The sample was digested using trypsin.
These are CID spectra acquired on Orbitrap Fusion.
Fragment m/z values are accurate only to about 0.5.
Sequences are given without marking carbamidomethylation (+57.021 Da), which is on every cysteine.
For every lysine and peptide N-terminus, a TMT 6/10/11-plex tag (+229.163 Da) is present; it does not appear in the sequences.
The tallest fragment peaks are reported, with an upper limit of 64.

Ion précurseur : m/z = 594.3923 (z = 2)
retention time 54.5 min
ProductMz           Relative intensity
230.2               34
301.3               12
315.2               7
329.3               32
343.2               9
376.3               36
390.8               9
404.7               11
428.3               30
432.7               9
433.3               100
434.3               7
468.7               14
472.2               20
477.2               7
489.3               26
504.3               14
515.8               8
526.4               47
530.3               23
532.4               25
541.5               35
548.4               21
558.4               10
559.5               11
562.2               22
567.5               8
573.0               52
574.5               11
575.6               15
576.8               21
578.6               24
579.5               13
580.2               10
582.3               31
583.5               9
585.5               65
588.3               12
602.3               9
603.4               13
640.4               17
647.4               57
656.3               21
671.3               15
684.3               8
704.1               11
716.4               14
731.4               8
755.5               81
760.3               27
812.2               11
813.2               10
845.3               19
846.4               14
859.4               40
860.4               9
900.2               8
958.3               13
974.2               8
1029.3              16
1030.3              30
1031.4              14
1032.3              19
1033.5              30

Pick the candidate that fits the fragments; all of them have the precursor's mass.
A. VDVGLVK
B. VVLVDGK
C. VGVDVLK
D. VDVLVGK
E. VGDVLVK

Option B, VVLVDGK. Match counts for b and y ions: 5 for A, 12 for B, 6 for C, 8 for D and 5 for E.

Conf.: near certain, 99%
Explained peaks: 376.3 is y1, 433.3 is y2, 548.4 is y3, 647.4 is y4, 859.4 is y6, 329.3 is b1, 428.3 is b2, 541.5 is b3, 640.4 is b4, 755.5 is b5, 530.3 is y3-H2O, 315.2 is y4-H2O^2+, 301.3 is a1, 585.5 is precursor-H2O^2+, 434.3 is y2 13C, 860.4 is y6 13C